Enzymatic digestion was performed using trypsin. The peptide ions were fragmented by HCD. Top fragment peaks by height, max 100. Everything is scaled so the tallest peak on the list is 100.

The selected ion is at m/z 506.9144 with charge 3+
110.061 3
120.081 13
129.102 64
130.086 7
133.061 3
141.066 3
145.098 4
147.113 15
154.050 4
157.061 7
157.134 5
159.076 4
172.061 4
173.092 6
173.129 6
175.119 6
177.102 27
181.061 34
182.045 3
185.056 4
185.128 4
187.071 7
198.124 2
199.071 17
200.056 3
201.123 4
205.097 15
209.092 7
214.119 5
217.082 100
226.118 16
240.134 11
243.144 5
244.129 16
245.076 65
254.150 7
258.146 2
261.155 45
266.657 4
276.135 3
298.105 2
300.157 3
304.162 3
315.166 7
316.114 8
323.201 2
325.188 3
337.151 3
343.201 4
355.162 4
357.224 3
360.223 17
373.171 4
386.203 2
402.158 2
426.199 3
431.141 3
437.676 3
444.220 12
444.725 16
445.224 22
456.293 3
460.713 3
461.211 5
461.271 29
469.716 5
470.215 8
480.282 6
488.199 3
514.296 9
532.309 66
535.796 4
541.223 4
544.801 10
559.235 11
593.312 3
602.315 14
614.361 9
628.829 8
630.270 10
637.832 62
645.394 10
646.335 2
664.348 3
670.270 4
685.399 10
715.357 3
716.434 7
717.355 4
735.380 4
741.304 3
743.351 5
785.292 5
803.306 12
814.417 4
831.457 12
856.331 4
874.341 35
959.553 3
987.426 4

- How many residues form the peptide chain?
  A total of 14 residues.

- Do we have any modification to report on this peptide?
  No, nothing to report.

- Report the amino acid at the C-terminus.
  The residue is lysine (K).

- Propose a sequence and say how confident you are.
  DEADEKDAIATVNK
ID confidence: high

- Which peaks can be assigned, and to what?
  147.113 [y1]; 261.155 [y2]; 360.223 [y3]; 461.271 [y4]; 532.309 [y5]; 266.657 [y5²⁺]; 645.394 [y6]; 323.201 [y6²⁺]; 716.434 [y7]; 831.457 [y8]; 959.553 [y9]; 480.282 [y9²⁺]; 544.801 [y10²⁺]; 602.315 [y11²⁺]; 637.832 [y12²⁺]; 245.076 [b2]; 316.114 [b3]; 431.141 [b4]; 803.306 [b7]; 402.158 [b7²⁺]; 874.341 [b8]; 437.676 [b8²⁺]; 987.426 [b9]; 129.102 [y1-H2O]; 130.086 [y1-NH3]; 243.144 [y2-H2O]; 244.129 [y2-NH3]; 343.201 [y3-NH3]; 514.296 [y5-H2O]; 258.146 [y5-NH3²⁺]; 535.796 [y10-H2O²⁺]; 593.312 [y11-H2O²⁺]; 628.829 [y12-H2O²⁺]; 298.105 [b3-H2O]; 670.270 [b6-H2O]; 785.292 [b7-H2O]; 856.331 [b8-H2O]; 217.082 [a2]; 145.098 [internal AT-CO]; 157.134 [internal AI-CO]; 159.076 [internal AD-CO]; 173.092 [internal AT]; 173.129 [internal TV-CO]; 185.128 [internal AI]; 187.071 [internal AD]; 201.123 [internal TV]; 214.119 [internal VN]; 300.157 [internal DAI]; 315.166 [internal KDA]; 355.162 [internal DEK-H2O]; 373.171 [internal DEK]; 386.203 [internal ATVN]; 488.199 [internal DEKD]